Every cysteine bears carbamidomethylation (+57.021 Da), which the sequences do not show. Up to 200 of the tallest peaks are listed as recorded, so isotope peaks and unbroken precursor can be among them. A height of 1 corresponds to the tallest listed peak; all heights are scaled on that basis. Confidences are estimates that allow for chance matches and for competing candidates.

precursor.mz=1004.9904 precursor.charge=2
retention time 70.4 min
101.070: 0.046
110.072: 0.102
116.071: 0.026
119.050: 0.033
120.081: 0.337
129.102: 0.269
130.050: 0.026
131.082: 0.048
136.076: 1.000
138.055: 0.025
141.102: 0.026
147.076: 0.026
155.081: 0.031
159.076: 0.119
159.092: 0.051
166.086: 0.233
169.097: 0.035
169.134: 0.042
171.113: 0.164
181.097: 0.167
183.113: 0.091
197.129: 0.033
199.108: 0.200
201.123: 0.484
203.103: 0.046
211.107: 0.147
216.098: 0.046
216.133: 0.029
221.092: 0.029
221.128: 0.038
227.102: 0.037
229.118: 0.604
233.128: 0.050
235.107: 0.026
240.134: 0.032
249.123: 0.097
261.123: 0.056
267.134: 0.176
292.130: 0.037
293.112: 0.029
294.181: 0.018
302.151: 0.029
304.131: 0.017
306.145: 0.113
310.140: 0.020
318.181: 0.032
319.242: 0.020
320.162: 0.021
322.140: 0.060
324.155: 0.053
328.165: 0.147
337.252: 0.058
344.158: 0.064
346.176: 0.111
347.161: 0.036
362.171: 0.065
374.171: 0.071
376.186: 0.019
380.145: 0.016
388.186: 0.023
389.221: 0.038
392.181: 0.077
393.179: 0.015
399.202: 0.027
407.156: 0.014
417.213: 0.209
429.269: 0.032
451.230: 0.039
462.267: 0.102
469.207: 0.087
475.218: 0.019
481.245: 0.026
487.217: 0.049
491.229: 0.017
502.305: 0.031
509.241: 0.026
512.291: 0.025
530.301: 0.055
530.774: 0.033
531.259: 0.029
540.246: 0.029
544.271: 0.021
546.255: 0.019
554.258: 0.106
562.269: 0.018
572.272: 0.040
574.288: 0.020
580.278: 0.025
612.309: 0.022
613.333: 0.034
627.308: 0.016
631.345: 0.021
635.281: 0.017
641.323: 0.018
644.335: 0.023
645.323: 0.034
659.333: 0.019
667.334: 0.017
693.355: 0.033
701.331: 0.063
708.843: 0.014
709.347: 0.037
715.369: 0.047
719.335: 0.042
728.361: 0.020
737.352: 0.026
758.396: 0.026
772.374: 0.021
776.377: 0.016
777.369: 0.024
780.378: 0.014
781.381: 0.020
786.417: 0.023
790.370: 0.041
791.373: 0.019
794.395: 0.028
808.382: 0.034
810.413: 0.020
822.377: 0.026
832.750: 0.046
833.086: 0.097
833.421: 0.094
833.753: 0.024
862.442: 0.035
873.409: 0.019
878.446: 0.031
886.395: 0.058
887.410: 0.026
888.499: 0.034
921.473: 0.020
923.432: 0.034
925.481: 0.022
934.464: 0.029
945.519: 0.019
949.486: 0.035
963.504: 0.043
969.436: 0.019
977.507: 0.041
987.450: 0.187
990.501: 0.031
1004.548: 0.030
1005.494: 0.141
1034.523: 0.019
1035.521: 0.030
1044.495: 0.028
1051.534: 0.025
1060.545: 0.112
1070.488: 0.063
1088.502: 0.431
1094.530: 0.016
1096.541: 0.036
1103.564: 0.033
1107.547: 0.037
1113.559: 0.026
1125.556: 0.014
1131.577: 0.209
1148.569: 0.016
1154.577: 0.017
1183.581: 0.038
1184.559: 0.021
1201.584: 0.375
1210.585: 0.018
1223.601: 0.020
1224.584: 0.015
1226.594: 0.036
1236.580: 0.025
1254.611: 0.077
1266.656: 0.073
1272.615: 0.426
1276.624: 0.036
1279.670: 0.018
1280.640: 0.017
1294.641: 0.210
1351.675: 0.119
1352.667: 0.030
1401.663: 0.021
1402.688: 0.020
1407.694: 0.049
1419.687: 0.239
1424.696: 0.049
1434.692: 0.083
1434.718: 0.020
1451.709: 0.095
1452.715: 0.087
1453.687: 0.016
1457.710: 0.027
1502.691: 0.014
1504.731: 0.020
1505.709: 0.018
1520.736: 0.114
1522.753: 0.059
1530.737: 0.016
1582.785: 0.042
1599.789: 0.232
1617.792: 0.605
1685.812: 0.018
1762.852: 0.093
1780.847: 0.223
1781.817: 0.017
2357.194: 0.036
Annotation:
166.086 → y1
267.134 → y2
324.155 → y3
487.217 → y4
987.450 → y9
1088.502 → y10
1201.584 → y11
1272.615 → y12
1419.687 → y13
1520.736 → y14
1617.792 → y15
1780.847 → y16
229.118 → b2
392.181 → b3
737.352 → b6
808.382 → b7
921.473 → b8
1279.670 → b11
1451.709 → b13
1522.753 → b14
1685.812 → b15
249.123 → y2-H2O
306.145 → y3-H2O
469.207 → y4-H2O
540.246 → y5-H2O
969.436 → y9-H2O
1070.488 → y10-H2O
1183.581 → y11-H2O
1184.559 → y11-NH3
1254.611 → y12-H2O
1599.789 → y15-H2O
1762.852 → y16-H2O
211.107 → b2-H2O
374.171 → b3-H2O
572.272 → b5-H2O
719.335 → b6-H2O
790.370 → b7-H2O
1434.692 → b13-NH3
1504.731 → b14-H2O
201.123 → a2
131.082 → internal GT-CO
159.076 → internal GT
171.113 → internal PT-CO
181.097 → internal PT-H2O
199.108 → internal PT
203.103 → internal TT
221.092 → internal YG
233.128 → internal YP-CO
235.107 → internal AY
261.123 → internal YP
292.130 → internal AYG
302.151 → internal TFA-H2O
304.131 → internal YGT-H2O
320.162 → internal TFA
322.140 → internal YGT
328.165 → internal PTF-H2O
344.158 → internal YPT-H2O
346.176 → internal PTF
362.171 → internal YPT
393.179 → internal AYGT
407.156 → internal GDAY
417.213 → internal PTFA
509.241 → internal YPTF
530.301 → internal PTFAL
631.345 → internal PTFALT
120.081 → imm(F)
136.076 → imm(Y)
791.373 → b7-H2O 13C
1452.715 → b13 13C
Ranking:
  EVYPTFALTTRGDAYGTF 0.99
Calculated monoisotopic mass: 2007.9578 Da
Mass error: +4.2 ppm
From protein: APOBEC1 complementation factor (A1cf, Q5YD48)
Protein positions: 578-595
Measured neutral mass: 2007.966 Da
Residues the ladder does not order: E1-V2, T10-R11, G12-D13

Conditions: The sample was sourced from Mus musculus. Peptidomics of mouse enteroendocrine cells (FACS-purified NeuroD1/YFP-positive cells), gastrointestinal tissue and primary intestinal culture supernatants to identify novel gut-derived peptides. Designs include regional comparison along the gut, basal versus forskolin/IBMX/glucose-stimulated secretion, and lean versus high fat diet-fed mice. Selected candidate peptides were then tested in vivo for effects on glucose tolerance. Protease: none. Run on Q Exactive.